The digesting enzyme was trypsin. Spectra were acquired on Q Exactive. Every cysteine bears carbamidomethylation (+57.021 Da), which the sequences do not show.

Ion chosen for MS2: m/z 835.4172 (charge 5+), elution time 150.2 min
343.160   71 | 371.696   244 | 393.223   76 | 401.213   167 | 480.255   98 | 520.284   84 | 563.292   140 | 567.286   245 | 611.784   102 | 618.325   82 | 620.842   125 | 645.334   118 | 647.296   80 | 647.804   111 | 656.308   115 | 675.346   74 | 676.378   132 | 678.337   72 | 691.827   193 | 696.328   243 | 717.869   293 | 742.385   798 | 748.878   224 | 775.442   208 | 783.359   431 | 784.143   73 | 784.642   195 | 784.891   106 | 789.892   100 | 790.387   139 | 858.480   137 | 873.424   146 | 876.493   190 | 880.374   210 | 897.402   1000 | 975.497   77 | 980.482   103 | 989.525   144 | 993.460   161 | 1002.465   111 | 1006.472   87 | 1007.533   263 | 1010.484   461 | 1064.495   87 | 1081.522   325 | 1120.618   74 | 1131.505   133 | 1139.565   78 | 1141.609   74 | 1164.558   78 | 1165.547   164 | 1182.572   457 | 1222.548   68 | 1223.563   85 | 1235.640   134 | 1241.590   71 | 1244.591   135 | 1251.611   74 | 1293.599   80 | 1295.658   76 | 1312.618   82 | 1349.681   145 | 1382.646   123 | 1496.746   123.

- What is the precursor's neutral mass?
  4172.050 Da. Working: subtract the proton mass 1.00728 from the m/z, then multiply by 5.

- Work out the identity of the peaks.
  393.223: y3 +FAR
480.255: y4 +S
567.286: y5 +S
696.328: y6 +E
783.359: y7 +S
897.402: y8 +N
1010.484: y9 +L
1081.522: y10 +A
1182.572: y11 +T
1295.658: y12 +I
676.378: b7
775.442: b8 +V
876.493: b9 +T
1007.533: b10 +M
1120.618: b11 +L
1235.640: b12 +D
618.325: b12^2+
1349.681: b13 +N
675.346: b13^2+
1496.746: b14 +F
748.878: b14^2+
1251.611: b23^2+
880.374: y8-NH3
993.460: y9-NH3
1064.495: y10-NH3
1164.558: y11-H2O
1165.547: y11-NH3
858.480: b9-H2O
989.525: b10-H2O
343.160: LDN internal
520.284: PSHVV internal
563.292: PTNLH internal

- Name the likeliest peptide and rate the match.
  AALPSHVVTMLDNFPTNLHPMSQFSAAITALNSESSFAR
Assignment confidence: very strong, 99%

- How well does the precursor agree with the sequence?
  Using the theoretical m/z of 835.4165, one obtains an error of +0.9 ppm.

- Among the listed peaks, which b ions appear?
  b7, b8, b9, b10, b11, b12, b13, b14 and b23.

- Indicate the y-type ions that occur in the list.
  y3, y4, y5, y6, y7, y8, y9, y10, y11 and y12.

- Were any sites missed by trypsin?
  None.